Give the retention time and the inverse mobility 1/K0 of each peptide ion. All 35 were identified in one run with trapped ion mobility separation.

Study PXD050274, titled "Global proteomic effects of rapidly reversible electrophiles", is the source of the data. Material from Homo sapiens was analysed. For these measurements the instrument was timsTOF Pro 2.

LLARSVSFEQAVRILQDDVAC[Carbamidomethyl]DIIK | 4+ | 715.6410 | 48.3 min | 0.935
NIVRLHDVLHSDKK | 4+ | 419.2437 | 20.5 min | 0.716
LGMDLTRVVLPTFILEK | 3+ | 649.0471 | 48.7 min | 0.860
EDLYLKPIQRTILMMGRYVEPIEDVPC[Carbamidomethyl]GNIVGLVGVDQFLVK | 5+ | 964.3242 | 53.8 min | 1.144
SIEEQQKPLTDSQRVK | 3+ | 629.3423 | 17.6 min | 0.903
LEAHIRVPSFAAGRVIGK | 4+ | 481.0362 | 29.8 min | 0.812
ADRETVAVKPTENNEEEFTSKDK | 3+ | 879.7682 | 19.8 min | 0.965
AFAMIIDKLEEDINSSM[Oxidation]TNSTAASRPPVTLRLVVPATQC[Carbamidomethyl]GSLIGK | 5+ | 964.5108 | 44.3 min | 1.138
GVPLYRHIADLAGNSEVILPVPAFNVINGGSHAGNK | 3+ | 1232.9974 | 43.4 min | 1.209
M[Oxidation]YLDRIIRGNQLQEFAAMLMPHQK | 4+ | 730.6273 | 44.8 min | 0.969
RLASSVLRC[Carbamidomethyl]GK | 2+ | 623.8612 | 17.0 min | 0.954
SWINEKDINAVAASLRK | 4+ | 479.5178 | 35.2 min | 0.804
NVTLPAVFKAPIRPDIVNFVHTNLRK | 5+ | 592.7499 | 39.6 min | 0.944
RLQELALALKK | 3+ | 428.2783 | 26.3 min | 0.739
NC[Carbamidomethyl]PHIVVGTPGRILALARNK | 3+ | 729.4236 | 29.9 min | 1.004
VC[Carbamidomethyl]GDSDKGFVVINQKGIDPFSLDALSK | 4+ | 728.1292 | 40.2 min | 0.958
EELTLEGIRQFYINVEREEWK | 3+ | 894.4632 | 42.1 min | 1.076
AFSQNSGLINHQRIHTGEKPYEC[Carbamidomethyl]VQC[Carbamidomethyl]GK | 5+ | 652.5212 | 22.2 min | 0.934
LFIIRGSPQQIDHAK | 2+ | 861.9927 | 26.4 min | 1.123
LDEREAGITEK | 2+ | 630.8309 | 18.2 min | 0.941
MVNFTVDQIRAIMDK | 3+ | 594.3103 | 41.1 min | 0.856
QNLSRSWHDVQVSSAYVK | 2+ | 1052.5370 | 26.9 min | 1.207
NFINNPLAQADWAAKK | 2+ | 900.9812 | 34.9 min | 1.122
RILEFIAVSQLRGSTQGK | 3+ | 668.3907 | 32.7 min | 0.973
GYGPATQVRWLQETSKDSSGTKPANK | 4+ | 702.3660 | 26.1 min | 0.948
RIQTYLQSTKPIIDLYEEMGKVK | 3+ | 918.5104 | 39.4 min | 1.161
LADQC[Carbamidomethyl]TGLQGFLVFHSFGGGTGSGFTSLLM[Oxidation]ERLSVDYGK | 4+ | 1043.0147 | 62.9 min | 1.109
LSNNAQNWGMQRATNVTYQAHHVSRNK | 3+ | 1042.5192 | 22.5 min | 1.169
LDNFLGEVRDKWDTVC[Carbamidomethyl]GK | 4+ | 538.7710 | 37.4 min | 0.805
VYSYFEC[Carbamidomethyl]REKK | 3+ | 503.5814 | 20.2 min | 0.755
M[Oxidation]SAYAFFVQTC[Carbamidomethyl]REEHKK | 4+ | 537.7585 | 26.0 min | 0.817
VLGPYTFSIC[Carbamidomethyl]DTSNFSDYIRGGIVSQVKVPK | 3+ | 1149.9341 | 62.9 min | 1.229
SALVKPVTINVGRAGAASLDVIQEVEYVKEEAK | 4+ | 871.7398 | 40.9 min | 1.116
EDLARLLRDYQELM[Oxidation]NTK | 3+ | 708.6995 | 38.5 min | 0.907
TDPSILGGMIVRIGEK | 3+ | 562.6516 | 39.8 min | 0.886